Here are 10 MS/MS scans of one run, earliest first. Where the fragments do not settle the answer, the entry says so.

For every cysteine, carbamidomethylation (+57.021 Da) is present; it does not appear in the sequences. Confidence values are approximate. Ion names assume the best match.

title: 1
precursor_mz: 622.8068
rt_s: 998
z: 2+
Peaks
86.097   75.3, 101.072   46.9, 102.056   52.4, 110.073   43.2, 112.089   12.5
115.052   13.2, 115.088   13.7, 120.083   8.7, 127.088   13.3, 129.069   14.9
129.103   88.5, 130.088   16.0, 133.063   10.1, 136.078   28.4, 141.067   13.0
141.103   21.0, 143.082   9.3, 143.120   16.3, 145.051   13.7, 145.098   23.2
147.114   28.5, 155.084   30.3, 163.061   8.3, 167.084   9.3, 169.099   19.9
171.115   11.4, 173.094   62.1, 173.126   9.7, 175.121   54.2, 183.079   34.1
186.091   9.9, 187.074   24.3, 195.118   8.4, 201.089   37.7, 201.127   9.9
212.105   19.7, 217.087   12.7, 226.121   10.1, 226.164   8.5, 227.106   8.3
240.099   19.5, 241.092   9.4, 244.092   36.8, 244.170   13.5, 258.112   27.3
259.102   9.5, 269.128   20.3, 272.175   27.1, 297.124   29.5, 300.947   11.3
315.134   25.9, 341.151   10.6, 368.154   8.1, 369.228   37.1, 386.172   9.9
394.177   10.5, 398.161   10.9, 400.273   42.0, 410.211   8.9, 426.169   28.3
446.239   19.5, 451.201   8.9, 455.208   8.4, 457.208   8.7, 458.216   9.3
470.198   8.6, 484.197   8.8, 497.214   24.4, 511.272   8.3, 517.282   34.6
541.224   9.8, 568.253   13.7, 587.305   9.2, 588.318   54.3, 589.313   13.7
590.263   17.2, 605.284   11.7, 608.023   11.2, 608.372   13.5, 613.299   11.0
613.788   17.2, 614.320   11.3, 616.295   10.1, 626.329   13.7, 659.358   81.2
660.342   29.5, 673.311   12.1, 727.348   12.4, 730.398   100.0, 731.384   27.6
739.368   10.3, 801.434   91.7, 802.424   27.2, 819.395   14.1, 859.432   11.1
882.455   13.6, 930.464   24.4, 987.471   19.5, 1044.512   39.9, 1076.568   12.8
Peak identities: {"175.121": "y1", "446.239": "y4", "517.282": "y5", "588.318": "y6", "659.358": "y7", "730.398": "y8", "801.434": "y9", "930.464": "y10", "1044.512": "y12", "201.089": "b2", "258.112": "b3", "315.134": "b4", "183.079": "b2-H2O", "240.099": "b3-H2O", "297.124": "b4-H2O", "426.169": "b5-H2O", "497.214": "b6-H2O", "568.253": "b7-H2O", "102.056": "a1", "173.094": "a2", "613.788": "precursor-H2O^2+", "186.091": "int. AGG", "112.089": "imm R-NH3"}
Assignment: EAGGEAAAAAAAER [high, 99%]
Calculated mass: 1243.5793 Da
Share of listed intensity explained: 40%
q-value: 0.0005
Taxon: Homo sapiens
Measured neutral mass: 1243.599 Da
Peptide ends: one end was not made by the enzyme

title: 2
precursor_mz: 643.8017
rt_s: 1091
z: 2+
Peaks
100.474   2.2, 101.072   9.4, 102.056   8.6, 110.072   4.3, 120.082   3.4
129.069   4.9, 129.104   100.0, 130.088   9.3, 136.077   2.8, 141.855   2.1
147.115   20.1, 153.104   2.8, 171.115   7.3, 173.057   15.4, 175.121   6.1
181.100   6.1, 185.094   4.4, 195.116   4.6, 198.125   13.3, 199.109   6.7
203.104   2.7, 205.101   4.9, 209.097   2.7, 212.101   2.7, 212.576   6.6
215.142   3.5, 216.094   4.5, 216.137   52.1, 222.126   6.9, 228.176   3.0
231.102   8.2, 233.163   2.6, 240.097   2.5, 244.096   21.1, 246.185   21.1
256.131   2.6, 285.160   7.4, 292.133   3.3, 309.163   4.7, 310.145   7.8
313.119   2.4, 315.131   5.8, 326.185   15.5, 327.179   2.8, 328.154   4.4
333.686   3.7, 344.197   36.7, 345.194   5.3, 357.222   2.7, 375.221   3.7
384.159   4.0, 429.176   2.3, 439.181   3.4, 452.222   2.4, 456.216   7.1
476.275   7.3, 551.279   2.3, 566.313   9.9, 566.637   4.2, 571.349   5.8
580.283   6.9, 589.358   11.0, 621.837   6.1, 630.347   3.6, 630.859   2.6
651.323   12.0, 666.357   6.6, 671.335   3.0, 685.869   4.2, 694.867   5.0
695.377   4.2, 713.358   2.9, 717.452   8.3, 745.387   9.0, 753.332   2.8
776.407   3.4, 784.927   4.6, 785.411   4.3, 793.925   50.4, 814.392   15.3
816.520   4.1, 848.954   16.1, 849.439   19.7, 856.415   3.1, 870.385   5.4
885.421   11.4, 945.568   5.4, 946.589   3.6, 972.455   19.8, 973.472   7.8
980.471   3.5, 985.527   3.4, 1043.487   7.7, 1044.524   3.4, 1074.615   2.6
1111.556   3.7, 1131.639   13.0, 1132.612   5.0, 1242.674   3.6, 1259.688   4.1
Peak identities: {"175.121": "y1", "452.222": "y3", "580.283": "y4", "651.323": "y5", "814.392": "y6", "885.421": "y7", "972.455": "y8", "1043.487": "y9", "173.057": "b2", "244.096": "b3", "315.131": "b4", "216.094": "a3", "101.072": "imm Q", "136.077": "imm Y"}
Assignment: DGAASAYAQNYR [high, 99%]
Calculated mass: 1285.5687 Da
Share of listed intensity explained: 17%
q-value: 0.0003
Taxon: Homo sapiens
Measured neutral mass: 1285.589 Da
Peptide ends: one end was not made by the enzyme

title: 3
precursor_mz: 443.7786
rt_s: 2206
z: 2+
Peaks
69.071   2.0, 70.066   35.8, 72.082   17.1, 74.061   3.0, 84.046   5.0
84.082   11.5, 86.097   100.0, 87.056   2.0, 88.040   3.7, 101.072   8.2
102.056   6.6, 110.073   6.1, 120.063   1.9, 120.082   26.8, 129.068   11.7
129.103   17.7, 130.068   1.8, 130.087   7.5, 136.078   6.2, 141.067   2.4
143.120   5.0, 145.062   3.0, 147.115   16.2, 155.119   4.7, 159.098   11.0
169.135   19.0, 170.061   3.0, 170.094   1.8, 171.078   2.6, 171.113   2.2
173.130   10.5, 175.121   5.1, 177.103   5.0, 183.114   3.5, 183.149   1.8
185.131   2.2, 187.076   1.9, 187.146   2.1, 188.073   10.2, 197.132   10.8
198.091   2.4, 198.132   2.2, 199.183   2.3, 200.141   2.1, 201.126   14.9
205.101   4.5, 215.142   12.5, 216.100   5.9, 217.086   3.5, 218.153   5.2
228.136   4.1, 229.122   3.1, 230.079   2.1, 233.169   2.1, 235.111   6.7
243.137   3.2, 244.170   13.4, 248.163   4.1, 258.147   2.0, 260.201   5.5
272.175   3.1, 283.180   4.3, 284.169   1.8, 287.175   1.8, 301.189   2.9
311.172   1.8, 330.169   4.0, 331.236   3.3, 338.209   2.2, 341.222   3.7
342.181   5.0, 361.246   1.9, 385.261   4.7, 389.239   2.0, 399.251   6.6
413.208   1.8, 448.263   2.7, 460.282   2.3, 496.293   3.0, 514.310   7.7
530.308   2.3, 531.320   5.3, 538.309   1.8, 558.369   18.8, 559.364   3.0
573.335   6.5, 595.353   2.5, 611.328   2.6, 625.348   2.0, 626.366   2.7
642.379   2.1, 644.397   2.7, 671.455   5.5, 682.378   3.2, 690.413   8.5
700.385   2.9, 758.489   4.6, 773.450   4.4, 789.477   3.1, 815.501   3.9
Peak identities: {"147.115": "y1", "218.153": "y2", "331.236": "y3", "558.369": "y5", "671.455": "y6", "758.489": "y7", "815.501": "y8", "129.068": "b2", "216.100": "b3", "129.103": "y1-H2O", "130.087": "y1-NH3", "200.141": "y2-H2O", "201.126": "y2-NH3", "399.251": "y8-H2O^2+", "198.091": "b3-H2O", "311.172": "b4-H2O", "538.309": "b6-H2O", "101.072": "a2", "258.147": "int. GSL", "341.222": "int. LLN", "84.082": "imm K-NH3", "86.097": "imm L/I", "87.056": "imm N"}
Assignment: AGSLLNLAK [high, 99%]
Calculated mass: 885.5284 Da
Share of listed intensity explained: 39%
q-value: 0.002
Taxon: Homo sapiens
Measured neutral mass: 885.543 Da
Peptide ends: one end was not made by the enzyme

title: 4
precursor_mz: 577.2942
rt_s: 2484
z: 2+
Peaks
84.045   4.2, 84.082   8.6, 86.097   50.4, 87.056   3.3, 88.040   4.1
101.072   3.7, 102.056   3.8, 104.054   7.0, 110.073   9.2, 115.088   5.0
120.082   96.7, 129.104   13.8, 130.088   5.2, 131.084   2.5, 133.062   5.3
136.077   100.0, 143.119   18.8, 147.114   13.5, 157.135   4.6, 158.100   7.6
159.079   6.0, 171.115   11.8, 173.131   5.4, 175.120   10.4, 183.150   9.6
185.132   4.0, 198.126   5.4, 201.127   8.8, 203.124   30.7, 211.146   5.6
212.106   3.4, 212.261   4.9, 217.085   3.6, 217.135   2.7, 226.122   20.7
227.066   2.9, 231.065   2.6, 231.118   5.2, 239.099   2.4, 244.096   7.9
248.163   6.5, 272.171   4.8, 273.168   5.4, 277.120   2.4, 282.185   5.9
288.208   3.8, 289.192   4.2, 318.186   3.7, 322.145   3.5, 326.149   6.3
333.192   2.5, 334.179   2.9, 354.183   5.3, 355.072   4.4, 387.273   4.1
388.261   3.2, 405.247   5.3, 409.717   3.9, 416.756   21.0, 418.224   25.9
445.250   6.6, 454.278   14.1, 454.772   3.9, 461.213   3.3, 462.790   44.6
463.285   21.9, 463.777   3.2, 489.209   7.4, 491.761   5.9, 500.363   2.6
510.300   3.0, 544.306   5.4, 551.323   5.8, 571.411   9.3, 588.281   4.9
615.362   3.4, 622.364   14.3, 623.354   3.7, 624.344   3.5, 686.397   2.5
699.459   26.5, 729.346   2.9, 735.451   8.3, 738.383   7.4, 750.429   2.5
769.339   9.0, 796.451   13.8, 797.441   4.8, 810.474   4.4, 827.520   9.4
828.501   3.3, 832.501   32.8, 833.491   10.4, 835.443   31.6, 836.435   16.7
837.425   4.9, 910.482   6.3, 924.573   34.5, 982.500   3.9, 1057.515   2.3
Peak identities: nothing assigned
Assignment: unidentified
Measured neutral mass: 1152.574 Da

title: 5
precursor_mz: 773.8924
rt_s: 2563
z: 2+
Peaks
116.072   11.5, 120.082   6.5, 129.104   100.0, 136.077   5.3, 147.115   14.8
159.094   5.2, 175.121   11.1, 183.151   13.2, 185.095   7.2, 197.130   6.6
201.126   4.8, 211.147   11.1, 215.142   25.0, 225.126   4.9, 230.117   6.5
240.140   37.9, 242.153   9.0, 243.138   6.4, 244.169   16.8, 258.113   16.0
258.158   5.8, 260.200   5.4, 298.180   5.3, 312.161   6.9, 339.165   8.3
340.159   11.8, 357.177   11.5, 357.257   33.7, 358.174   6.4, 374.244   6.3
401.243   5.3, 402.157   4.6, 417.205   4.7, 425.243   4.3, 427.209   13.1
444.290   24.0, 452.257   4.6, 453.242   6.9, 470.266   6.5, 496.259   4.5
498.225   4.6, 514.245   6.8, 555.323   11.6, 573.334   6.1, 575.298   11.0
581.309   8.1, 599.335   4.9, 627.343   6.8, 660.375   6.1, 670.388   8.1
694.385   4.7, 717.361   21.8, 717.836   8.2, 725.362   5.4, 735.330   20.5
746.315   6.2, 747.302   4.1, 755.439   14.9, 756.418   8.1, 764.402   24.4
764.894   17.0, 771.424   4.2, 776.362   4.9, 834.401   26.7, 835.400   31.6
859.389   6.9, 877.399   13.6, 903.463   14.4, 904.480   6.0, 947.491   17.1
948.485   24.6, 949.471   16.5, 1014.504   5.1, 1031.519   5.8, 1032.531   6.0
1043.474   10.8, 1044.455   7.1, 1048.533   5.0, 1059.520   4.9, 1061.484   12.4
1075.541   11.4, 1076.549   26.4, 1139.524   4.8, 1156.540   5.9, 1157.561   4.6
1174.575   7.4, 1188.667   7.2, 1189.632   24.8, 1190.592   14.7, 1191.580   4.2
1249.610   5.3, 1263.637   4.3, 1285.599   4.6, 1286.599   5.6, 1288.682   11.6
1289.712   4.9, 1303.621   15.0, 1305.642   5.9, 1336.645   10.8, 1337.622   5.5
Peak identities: {"116.072": "y1", "244.169": "y2", "573.334": "y5", "670.388": "y6", "771.424": "y7", "1249.610": "y11", "1336.645": "y12", "717.361": "y13^2+", "211.147": "b2", "298.180": "b3", "776.362": "b7", "877.399": "b8", "1061.484": "b10", "1174.575": "b11", "1303.621": "b12", "555.323": "y5-H2O", "859.389": "b8-H2O", "1043.474": "b10-H2O", "1044.455": "b10-NH3", "1157.561": "b11-NH3", "1285.599": "b12-H2O", "1286.599": "b12-NH3", "183.151": "a2", "764.894": "precursor-H2O^2+", "120.082": "imm F"}
Assignment: LPSGCFNTPSIEKP [high, 98%]
Calculated mass: 1545.7497 Da
Share of listed intensity explained: 22%
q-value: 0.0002
Taxon: Homo sapiens
Measured neutral mass: 1545.770 Da
Peptide ends: one end was not made by the enzyme

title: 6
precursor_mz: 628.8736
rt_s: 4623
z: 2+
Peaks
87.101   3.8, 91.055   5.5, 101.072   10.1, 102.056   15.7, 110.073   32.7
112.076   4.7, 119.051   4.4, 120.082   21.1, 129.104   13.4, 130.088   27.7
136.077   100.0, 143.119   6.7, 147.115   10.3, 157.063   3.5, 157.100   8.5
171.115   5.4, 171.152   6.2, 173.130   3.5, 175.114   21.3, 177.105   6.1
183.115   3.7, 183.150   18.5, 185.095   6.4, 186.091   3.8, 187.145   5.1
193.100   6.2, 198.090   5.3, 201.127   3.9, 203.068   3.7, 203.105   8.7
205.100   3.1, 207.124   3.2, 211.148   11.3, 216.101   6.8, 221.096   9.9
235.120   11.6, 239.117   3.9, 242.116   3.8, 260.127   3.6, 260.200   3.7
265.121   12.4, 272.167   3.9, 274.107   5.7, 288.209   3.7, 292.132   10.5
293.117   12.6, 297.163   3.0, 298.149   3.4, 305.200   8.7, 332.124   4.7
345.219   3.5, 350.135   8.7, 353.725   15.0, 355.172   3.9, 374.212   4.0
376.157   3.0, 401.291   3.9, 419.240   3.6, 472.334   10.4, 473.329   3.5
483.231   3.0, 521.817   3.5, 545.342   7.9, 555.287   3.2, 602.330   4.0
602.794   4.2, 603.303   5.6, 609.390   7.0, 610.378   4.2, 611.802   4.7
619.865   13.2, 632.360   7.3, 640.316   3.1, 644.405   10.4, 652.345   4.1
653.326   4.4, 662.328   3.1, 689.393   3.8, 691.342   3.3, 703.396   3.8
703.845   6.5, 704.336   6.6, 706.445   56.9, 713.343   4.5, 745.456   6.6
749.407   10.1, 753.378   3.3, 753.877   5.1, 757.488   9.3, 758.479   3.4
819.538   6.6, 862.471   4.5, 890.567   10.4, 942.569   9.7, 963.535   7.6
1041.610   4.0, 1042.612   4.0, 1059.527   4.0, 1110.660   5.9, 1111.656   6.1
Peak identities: {"147.115": "y1", "260.200": "y2", "545.342": "y5", "644.405": "y6", "757.488": "y7", "942.569": "y9", "216.101": "b2", "129.104": "y1-H2O", "130.088": "y1-NH3", "1110.660": "y11-H2O", "1111.656": "y11-NH3", "198.090": "b2-H2O", "297.163": "b3-H2O", "298.149": "b3-NH3", "355.172": "b4-NH3", "483.231": "b5-NH3", "101.072": "a1", "619.865": "precursor-H2O^2+", "102.056": "imm E"}
Assignment: QSVGQIVGEVLK [fairly high, 85%]
Calculated mass: 1255.7136 Da
Share of listed intensity explained: 20%
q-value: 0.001
Taxon: Homo sapiens
Measured neutral mass: 1255.733 Da
Peptide ends: one end was not made by the enzyme

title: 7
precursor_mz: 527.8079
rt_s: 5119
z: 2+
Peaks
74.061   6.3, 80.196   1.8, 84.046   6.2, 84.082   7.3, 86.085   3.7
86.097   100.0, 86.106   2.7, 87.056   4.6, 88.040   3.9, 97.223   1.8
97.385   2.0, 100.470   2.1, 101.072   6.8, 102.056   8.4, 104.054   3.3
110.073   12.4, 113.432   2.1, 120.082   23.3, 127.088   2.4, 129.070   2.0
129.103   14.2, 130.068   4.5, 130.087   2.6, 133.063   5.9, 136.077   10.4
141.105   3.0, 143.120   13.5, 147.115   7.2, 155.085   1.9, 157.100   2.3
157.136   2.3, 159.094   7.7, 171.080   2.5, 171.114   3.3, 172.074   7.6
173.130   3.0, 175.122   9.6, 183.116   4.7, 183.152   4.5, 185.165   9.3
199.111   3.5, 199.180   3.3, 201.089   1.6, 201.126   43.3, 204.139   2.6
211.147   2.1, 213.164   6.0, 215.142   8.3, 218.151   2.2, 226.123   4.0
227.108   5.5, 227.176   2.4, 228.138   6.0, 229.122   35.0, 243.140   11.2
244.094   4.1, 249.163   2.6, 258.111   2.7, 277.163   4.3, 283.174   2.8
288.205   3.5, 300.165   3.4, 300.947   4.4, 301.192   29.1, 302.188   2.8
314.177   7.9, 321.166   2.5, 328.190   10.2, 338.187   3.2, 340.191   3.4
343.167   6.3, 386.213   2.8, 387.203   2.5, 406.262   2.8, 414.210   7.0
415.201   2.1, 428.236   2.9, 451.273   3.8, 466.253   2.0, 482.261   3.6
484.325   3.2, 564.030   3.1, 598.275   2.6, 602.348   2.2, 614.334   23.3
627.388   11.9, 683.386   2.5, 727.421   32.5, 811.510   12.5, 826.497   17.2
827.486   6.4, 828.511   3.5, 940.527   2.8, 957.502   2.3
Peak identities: {"175.122": "y1", "338.187": "y2", "451.273": "y3", "614.334": "y4", "727.421": "y5", "826.497": "y6", "229.122": "b2", "328.190": "b3", "321.166": "y2-NH3", "88.040": "a1", "201.126": "a2", "213.164": "int. LV", "86.097": "imm L/I", "136.077": "imm Y"}
Assignment: DLVLYLYR [high, 99%]
Calculated mass: 1053.5859 Da
Share of listed intensity explained: 42%
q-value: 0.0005
Measured neutral mass: 1053.601 Da
Peptide ends: one end was not made by the enzyme

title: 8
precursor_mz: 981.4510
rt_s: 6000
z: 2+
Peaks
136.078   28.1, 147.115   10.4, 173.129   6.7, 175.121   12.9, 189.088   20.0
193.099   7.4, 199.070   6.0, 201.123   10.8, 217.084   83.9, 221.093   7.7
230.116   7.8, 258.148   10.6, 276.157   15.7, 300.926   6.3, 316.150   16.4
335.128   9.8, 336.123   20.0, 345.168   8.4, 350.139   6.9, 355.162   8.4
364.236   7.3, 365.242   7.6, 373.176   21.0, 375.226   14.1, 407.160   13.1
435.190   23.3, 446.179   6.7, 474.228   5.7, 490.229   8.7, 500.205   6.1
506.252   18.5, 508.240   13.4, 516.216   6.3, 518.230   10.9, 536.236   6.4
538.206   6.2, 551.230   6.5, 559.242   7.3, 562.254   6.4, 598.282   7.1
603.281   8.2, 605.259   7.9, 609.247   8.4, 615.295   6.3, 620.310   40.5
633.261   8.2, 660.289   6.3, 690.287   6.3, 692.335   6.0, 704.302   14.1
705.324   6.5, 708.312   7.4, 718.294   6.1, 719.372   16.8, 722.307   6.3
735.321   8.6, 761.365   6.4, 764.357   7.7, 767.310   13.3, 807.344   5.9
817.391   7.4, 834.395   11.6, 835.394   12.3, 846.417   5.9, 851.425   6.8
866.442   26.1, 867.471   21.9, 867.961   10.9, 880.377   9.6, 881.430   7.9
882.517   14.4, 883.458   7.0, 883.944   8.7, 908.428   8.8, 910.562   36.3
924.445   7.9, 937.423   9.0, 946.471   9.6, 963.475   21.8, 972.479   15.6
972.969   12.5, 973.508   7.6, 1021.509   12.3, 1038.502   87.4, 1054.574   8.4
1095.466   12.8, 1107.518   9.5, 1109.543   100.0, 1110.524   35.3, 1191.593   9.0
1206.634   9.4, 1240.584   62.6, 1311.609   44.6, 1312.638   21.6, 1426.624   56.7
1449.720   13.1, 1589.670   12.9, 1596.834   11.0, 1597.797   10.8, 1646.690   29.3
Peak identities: {"147.115": "y1", "276.157": "y2", "375.226": "y3", "620.310": "y5", "719.372": "y6", "866.442": "y7", "1038.502": "y9", "1109.543": "y10", "1240.584": "y11", "1311.609": "y12", "1426.624": "y13", "1589.670": "y14", "1646.690": "y15", "217.084": "b2", "316.150": "b3", "373.176": "b4", "536.236": "b5", "722.307": "b7", "258.148": "y2-H2O", "603.281": "y5-NH3", "963.475": "y8-H2O", "705.324": "y13-NH3^2+", "199.070": "b2-H2O", "355.162": "b4-H2O", "518.230": "b5-H2O", "633.261": "b6-H2O", "704.302": "b7-H2O", "189.088": "a2", "508.240": "a5", "193.099": "int. GY-CO", "221.093": "int. GY", "336.123": "int. GYD", "350.139": "int. YDA", "407.160": "int. GYDA", "435.190": "int. VGYD", "136.078": "imm Y"}
Assignment: SEVGYDAMAGDFVNMVEK [high, 99%]
Calculated mass: 1960.8547 Da
Share of listed intensity explained: 58%
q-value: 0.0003
Taxon: Homo sapiens
Measured neutral mass: 1960.887 Da
Peptide ends: one end was not made by the enzyme

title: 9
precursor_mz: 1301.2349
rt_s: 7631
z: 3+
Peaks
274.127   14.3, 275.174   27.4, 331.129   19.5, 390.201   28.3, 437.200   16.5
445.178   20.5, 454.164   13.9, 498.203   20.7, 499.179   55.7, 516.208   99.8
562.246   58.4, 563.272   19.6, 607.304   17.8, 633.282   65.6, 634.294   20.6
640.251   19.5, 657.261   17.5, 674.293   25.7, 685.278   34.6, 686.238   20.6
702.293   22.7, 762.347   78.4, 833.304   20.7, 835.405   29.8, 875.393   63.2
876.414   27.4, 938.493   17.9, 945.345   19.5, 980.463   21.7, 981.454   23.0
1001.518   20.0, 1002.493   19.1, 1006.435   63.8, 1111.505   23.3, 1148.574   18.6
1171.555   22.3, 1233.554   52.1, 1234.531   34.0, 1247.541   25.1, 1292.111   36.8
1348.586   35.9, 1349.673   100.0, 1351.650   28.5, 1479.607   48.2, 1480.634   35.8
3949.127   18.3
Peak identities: {"275.174": "y3", "390.201": "y4", "562.246": "y6", "633.282": "y7", "1006.435": "y10", "1233.554": "y12", "1348.586": "y13", "331.129": "b3", "516.208": "b5", "702.293": "b6", "498.203": "b5-H2O", "499.179": "b5-NH3", "945.345": "b8-NH3", "674.293": "a6"}
Assignment: NTDNAWMETEAVNYHDETGEIMDNLMLEAGDDAGK selected as M+2 [low, 60%]; else NTDNAWMETEAVNYHDETGEIMDN[Deamidated]LMLEAGDDAGK selected as M+1 [very low, 25%]
Taxon: Homo sapiens
Measured neutral mass: 3900.683 Da (M+2 peak)

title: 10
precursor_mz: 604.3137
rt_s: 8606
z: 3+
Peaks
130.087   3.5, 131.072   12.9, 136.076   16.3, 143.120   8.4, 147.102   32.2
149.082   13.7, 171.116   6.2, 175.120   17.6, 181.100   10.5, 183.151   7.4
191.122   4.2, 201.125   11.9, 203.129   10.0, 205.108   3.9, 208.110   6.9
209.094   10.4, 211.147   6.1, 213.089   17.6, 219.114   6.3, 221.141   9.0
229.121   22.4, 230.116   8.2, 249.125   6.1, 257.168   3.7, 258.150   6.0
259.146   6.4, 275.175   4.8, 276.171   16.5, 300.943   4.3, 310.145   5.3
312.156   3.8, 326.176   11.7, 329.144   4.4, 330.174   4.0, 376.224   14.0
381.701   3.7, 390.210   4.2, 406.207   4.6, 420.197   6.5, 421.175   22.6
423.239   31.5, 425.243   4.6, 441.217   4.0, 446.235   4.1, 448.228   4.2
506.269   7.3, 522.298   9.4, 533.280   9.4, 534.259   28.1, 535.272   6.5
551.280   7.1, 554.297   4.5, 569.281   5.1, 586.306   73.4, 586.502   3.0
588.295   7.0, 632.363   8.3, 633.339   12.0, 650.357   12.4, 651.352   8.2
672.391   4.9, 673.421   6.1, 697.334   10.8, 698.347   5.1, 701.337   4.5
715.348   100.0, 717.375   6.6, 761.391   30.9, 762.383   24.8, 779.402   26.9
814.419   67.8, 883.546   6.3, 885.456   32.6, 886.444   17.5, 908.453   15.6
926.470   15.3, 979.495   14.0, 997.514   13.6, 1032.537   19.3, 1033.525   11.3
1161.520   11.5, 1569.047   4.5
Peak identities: {"175.120": "y1", "276.171": "y2", "423.239": "y3", "586.306": "y4", "715.348": "y5", "814.419": "y6", "885.456": "y7", "650.357": "b6", "779.402": "b7", "926.470": "b8", "997.514": "b9", "259.146": "y2-NH3", "569.281": "y4-NH3", "697.334": "y5-H2O", "208.110": "b2-H2O", "209.094": "b2-NH3", "420.197": "b4-H2O", "421.175": "b4-NH3", "533.280": "b5-H2O", "534.259": "b5-NH3", "761.391": "b7-H2O", "908.453": "b8-H2O", "979.495": "b9-H2O", "143.120": "int. AV-CO", "171.116": "int. AV", "201.125": "int. DL-CO", "213.089": "int. PD", "219.114": "int. FA", "229.121": "int. DL", "249.125": "int. FT", "310.145": "int. PPD", "326.176": "int. PDL", "425.243": "int. PDLV", "522.298": "int. PPDLV", "136.076": "imm Y"}
Assignment: QPPDLVEFAVEYFTR [high, 99%]
Calculated mass: 1809.8938 Da
Share of listed intensity explained: 65%
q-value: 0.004
Taxon: Homo sapiens
Measured neutral mass: 1809.919 Da
Peptide ends: one end was not made by the enzyme

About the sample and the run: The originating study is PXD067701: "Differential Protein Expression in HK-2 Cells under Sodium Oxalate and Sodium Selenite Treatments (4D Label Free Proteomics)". The origin of the sample is Homo sapiens. The sample: strain: HK-2; material: cells. Protease: trypsin. Run on Q Exactive, fragmented with HCD.